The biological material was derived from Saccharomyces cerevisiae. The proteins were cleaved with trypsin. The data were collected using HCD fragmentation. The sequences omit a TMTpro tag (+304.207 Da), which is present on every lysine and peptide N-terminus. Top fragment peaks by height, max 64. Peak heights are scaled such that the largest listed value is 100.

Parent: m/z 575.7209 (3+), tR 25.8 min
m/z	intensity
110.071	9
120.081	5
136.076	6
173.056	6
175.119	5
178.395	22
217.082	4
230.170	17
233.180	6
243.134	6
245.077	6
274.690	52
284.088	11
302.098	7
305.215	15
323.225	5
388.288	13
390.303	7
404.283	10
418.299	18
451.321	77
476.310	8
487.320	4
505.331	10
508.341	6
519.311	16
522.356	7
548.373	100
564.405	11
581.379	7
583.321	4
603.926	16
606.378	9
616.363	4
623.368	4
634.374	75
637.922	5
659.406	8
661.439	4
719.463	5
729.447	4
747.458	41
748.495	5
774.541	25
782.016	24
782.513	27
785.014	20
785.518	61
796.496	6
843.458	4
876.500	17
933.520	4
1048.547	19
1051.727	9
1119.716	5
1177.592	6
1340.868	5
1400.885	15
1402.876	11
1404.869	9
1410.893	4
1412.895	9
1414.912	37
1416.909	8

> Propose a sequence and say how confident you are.
VDKPLLK (very likely, 95%)

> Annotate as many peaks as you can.
y1 451.321; y4 774.541; b2 519.311; y5++ 603.926; tag ion 305.215; y2 564.405; b1 404.283; b3++ 476.310; b5++ 581.379; b6++ 637.922; y6++ 661.439